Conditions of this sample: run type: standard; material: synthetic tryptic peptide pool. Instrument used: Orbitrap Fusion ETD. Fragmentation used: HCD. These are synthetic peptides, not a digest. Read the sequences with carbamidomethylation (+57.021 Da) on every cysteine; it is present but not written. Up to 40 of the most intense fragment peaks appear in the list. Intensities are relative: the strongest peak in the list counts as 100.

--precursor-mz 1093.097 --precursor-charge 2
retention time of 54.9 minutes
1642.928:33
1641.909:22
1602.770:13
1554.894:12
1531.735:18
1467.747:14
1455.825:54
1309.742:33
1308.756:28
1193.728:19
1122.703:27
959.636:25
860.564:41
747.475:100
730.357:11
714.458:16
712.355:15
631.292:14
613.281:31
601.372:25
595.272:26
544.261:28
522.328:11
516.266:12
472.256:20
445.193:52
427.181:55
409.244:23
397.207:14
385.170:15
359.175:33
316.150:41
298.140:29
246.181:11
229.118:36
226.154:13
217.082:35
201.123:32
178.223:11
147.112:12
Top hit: DISEVSVFDAYVLPKLYVK
Match probability: 99%
Modified residues: none; Chemical formula: C104H161N21O30; Monoisotopic mass: 2184.1718 Da; Matched intensity: 75%; Bond coverage: 15 of 18; Measured neutral mass: 2184.179 Da
Annotated peaks:
147.112 → y1+
201.123 → a2+
217.082 → internal SE
226.154 → internal PK
229.118 → b2+
246.181 → y2+
298.140 → b3-H2O+
316.150 → b3+
409.244 → y3+
427.181 → b4-H2O+
445.193 → b4+
516.266 → a5+
522.328 → y4+
544.261 → b5+
601.372 → internal PKLYV
613.281 → b6-H2O+
631.292 → b6+
712.355 → b7-H2O+
730.357 → b7+
747.475 → y6+
860.564 → y7+
959.636 → y8+
1193.728 → y10+
1308.756 → y11+
1309.742 → y11+ M+1
1455.825 → y12+
1554.894 → y13+